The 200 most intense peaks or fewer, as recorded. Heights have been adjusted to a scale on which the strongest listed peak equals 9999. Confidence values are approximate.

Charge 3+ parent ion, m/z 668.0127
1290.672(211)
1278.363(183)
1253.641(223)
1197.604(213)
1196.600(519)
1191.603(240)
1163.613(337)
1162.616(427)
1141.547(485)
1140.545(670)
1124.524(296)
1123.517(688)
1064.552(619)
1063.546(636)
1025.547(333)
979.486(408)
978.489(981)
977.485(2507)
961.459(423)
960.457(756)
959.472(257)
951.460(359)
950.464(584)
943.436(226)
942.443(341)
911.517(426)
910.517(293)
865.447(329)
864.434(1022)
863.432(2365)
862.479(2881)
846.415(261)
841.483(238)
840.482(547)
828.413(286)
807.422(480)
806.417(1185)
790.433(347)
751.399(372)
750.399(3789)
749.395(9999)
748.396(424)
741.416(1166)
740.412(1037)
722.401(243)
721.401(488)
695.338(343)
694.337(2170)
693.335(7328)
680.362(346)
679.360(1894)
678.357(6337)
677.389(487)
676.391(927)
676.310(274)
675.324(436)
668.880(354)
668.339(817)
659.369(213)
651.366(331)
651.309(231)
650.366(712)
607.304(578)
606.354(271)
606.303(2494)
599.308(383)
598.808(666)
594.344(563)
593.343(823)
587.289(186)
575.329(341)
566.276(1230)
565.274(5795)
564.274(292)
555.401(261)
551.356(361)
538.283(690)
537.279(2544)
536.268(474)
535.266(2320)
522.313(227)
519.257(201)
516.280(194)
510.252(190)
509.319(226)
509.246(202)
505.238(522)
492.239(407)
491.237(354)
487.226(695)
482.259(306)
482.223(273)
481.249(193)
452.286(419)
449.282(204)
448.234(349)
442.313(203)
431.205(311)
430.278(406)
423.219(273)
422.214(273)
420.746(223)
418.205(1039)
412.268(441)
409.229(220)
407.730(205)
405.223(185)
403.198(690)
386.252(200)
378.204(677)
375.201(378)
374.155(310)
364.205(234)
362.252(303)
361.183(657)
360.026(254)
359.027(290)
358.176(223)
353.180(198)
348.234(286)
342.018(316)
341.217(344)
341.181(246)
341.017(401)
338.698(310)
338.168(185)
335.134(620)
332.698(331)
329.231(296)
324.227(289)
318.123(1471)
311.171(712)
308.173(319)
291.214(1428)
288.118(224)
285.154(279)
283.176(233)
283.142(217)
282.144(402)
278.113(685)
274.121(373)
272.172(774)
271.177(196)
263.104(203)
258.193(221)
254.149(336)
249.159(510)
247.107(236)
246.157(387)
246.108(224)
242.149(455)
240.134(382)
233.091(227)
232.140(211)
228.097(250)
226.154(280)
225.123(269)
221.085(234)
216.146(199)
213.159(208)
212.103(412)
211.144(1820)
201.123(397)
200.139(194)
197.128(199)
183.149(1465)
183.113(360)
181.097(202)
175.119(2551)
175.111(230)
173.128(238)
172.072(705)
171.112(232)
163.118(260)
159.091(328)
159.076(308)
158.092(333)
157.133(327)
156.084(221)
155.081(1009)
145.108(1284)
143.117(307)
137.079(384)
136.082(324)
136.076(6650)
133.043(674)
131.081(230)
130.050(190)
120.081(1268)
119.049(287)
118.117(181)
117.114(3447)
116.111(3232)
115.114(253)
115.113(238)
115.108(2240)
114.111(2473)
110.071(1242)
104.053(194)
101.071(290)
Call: [iTRAQ4plex]-TDGFLALYNGLSASLC[Carbamidomethyl]R [very high, 99%]
Modified residues: an iTRAQ 4-plex tag on the N-terminus and carbamidomethylation on C16; Organism: Mus musculus; Observed mass: 2001.016 Da
Fragment ions: 114.11 (reporter ion), 115.11 (reporter ion), 115.11 (reporter ion), 115.11 (reporter ion), 116.11 (reporter ion), 117.11 (reporter ion), 118.12 (reporter ion isotope), 120.08 (Imm-F), 131.08 (SA-CO internal), 133.04 (Imm-C(cam)), 136.08 (Imm-Y), 137.08 (Imm-Y isotope), 143.12 (GL-CO internal), 145.11 (whole tag), 158.09 (y1-NH3), 159.08 (SA internal), 171.11 (GL internal), 172.07 (NG internal), 173.13 (LS-CO internal), 175.12 (y1), 183.11 (LS-H2O internal), 201.12 (LS internal), 228.10 (SAS-H2O internal), 246.11 (SAS internal), 246.16 (b1), 274.12 (LC[Carbamidomethyl] internal), 278.11 (YN internal), 285.15 (NGL internal), 318.12 (y2-NH3), 335.13 (YNG internal), 338.17 (y6-H2O++), 361.18 (b2), 418.21 (b3), 431.21 (y3-NH3), 448.23 (y3), 535.27 (y4), 536.27 (y4 isotope), 537.28 (a4), 538.28 (a4 isotope), 565.27 (b4), 566.28 (b4 isotope), 606.30 (y5), 607.30 (y5 isotope), 650.37 (a5), 651.37 (a5 isotope), 675.32 (y6-H2O), 676.31 (y6-NH3), 678.36 (b5), 679.36 (b5 isotope), 680.36 (b5 2nd isotope), 693.34 (y6), 694.34 (y6 isotope), 695.34 (y6 2nd isotope), 721.40 (a6), 722.40 (a6 isotope), 749.40 (b6), 750.40 (b6 isotope), 751.40 (b6 2nd isotope), 806.42 (y7), 807.42 (y7 isotope), 846.42 (y8-NH3), 862.48 (b7), 863.43 (y8), 864.43 (y8 isotope), 959.47 (y9-H2O), 960.46 (y9-NH3), 961.46 (y9-NH3 isotope), 977.49 (y9), 978.49 (y9 isotope), 979.49 (y9 2nd isotope), 1025.55 (b8), 1123.52 (y10-NH3), 1124.52 (y10-NH3 isotope), 1140.55 (y10), 1141.55 (y10 isotope), 1196.60 (b10), 1197.60 (b10 isotope), 1253.64 (y11)

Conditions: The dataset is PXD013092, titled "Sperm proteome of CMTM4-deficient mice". Species sampled: Mus musculus. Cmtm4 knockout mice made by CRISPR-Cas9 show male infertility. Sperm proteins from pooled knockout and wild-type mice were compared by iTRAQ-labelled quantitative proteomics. Recorded for this sample: material: sperm; itraq mix: Cmtm4 knockout and wild type. Digestion of the proteins employed trypsin. Instrument of acquisition: Q Exactive.